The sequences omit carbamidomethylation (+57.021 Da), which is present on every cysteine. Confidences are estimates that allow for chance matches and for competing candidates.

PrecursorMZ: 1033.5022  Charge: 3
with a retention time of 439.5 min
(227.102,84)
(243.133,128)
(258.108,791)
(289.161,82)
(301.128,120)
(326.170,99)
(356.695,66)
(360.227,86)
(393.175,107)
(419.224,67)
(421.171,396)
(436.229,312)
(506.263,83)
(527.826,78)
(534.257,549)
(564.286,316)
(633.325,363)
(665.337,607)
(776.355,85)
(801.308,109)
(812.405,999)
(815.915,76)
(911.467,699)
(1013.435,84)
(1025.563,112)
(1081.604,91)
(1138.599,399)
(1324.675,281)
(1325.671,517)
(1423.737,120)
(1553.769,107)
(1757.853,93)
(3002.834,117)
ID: DAAYLVNMDDPEVLEVWNLVFTQFNR
ID confidence: secure
Chemical formula: C141H208N34O43S | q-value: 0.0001 | Protein match: Alanine--tRNA ligase (TRIADDRAFT_23916, B3RVT0)
Fragment annotation:
int(PE): 227.102
int(LE): 243.133
b3: 258.108
y2: 289.161
int(WN): 301.128
int(PEV): 326.170
int(LVF): 360.227
a4: 393.175
b4: 421.171
y3: 436.229
a5: 506.263
b5: 534.257
y4: 564.286
b6: 633.325
y5: 665.337
y6: 812.405
y7: 911.467
y9: 1138.599
y10: 1324.675
y11: 1423.737

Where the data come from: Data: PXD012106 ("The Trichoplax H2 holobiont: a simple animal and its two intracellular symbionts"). The origin of the sample is Trichoplax sp. H2. The digest was prepared with trypsin. Recorded with HCD fragmentation (instrument: Q Exactive).